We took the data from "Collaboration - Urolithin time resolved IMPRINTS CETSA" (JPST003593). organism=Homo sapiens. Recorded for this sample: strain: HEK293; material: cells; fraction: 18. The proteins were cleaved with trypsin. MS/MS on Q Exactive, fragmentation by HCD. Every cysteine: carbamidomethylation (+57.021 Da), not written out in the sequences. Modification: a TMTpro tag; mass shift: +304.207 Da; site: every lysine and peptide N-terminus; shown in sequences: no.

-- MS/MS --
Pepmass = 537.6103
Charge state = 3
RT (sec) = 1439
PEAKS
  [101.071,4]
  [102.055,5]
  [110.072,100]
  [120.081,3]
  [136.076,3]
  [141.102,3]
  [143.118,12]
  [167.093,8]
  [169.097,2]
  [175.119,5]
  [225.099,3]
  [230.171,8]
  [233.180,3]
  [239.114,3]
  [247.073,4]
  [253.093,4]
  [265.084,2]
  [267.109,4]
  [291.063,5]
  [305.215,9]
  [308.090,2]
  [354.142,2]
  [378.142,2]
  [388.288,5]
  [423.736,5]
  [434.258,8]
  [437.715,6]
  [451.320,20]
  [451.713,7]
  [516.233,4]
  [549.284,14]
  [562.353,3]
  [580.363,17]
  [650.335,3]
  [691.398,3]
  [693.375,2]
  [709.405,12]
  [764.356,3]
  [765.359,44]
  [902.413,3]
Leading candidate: EDTDHEEK (99%)
Modified residues: only the fixed ones | Formula: C55[13C]14H109N13[15N]4O26 | Theoretical neutral mass: 1609.8081 Da | Cleavages seen: 7 of 7 | Protein match: PC4 and SFRS1-interacting protein (PSIP1, O75475) | Position in protein: 120-127 | Organism: Homo sapiens
What each peak is: 102.055 imm E; 110.072 imm H; 225.099 int(DH-CO); 239.114 int(HE-CO); 253.093 int(DH); 267.109 int(HE); 305.215 cleaved tag; 354.142 int(TDH); 423.736 y4++; 434.258 b1; 451.320 y1; 451.713 b5++; 516.233 b6++; 549.284 b2; 562.353 y2-H2O; 580.363 y2; 650.335 b3; 691.398 y3-H2O; 709.405 y3; 765.359 b4; 902.413 b5